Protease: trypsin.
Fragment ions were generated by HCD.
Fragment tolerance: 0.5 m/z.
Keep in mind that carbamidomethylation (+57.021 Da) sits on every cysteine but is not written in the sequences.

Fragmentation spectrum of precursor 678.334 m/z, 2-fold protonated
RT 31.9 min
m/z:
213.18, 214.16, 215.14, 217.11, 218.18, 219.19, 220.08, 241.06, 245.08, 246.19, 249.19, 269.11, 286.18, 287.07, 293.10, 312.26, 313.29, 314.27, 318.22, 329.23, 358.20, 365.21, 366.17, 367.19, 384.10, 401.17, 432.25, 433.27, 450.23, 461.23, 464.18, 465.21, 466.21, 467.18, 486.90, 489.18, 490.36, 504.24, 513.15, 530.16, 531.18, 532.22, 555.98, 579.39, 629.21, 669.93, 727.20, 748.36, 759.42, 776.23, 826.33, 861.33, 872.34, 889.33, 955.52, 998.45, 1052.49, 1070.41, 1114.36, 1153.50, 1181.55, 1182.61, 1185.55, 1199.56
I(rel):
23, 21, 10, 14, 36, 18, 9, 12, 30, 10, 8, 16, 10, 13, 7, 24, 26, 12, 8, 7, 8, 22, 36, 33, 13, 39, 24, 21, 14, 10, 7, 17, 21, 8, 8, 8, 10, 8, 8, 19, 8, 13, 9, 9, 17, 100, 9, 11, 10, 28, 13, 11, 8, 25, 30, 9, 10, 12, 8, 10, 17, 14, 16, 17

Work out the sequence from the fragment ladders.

Given a precursor m/z of 678.334 and a charge of 2+, the neutral mass equals 1354.653 Da.

The y series is read from the C-terminus and starts from water plus a proton (19.018):
y? 467.18: +448.16 = an unassigned stretch
y? 727.20: +260.02 = maybe E + M, or F + L/I, or L/I + M(+15.99), or P + Y; order not shown
y? 826.33: +99.13 = V
y? 955.52: +129.19 = E
y? 1070.41: +114.89 = D
y? 1199.56: +129.15 = E
From the end of the y ladder to the whole peptide (MH+): 156.10 = R

Series: b; read from: N-terminus; start: a proton (1.007):
b2 286.18: +285.17 = maybe E + R, or V + W; order not shown
b3 401.17: +114.99 = D
b4 530.16: +128.99 = E
b5 629.21: +99.05 = V
b6 776.23: +147.02 = F
b7 889.33: +113.10 = L/I
b8 1052.49: +163.16 = Y
b9 1181.55: +129.06 = E
What is left from the last b ion to MH+ less water: 156.10 = R

Answer: the peptide is REDEVFLYER, with calculated mass 1354.652 Da. The ladders do not distinguish L from I.

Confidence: 99%
Fragment ions: 269.11 [b2-17], 286.18 [b2], 287.07 [y2-17], 384.10 [b3-17], 401.17 [b3], 467.18 [y3], 513.15 [b4-17], 530.16 [b4], 531.18 [b4 M+1], 629.21 [b5], 727.20 [y5], 748.36 [a6], 776.23 [b6], 826.33 [y6], 872.34 [b7-17], 889.33 [b7], 955.52 [y7], 1052.49 [b8], 1070.41 [y8], 1153.50 [a9], 1181.55 [b9], 1182.61 [b9 M+1], 1199.56 [y9]